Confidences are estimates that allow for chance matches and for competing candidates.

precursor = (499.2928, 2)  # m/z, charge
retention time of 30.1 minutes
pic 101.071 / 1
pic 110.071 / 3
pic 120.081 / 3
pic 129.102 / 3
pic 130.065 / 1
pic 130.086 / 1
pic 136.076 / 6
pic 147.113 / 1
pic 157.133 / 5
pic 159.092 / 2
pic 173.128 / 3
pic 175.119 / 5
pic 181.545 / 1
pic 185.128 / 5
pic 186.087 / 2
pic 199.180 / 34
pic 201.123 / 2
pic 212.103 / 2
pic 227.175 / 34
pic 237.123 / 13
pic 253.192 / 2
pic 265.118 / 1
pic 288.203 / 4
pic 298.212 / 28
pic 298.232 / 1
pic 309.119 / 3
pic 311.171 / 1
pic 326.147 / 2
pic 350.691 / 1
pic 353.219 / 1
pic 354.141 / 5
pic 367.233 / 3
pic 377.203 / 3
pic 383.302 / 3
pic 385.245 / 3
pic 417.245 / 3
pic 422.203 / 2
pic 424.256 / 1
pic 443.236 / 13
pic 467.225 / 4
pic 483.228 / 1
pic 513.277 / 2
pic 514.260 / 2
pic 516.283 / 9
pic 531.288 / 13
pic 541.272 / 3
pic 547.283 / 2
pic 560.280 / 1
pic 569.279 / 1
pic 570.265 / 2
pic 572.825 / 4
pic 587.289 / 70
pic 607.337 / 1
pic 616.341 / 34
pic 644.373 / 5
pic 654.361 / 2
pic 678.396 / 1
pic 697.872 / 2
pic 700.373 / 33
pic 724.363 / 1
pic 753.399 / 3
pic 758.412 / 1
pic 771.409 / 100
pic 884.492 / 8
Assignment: LLALSGPGGGR
Confidence: 99%
Formula: C43H76N14O13
Precursor mass error: -0.6 ppm
Explained intensity: 69%
Backbone bonds with an ion: 6 of 10
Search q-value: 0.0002
Order not fixed by the main ion series: S5-G6, P7-G10
Annotation: 175.119 y1 +R, 443.236 y5, 587.289 y7 +SG, 700.373 y8 +L, 350.691 y8++, 771.409 y9 +A, 884.492 y10 +L, 227.175 b2 +LL, 298.212 b3 +A, 483.228 y6-NH3, 569.279 y7-H2O, 570.265 y7-NH3, 753.399 y9-H2O, 377.203 y9-H2O++, 199.180 a2, 157.133 internal LA-CO, 173.128 internal LS-CO, 185.128 internal LA, 201.123 internal LS, 212.103 internal GPG, 385.245 internal LALS

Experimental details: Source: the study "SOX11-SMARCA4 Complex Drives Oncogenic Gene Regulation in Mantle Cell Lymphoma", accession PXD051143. The material is from Homo sapiens. The peptides result from digestion with trypsin. Spectra were acquired by HCD fragmentation; the instrument was Orbitrap Fusion Lumos.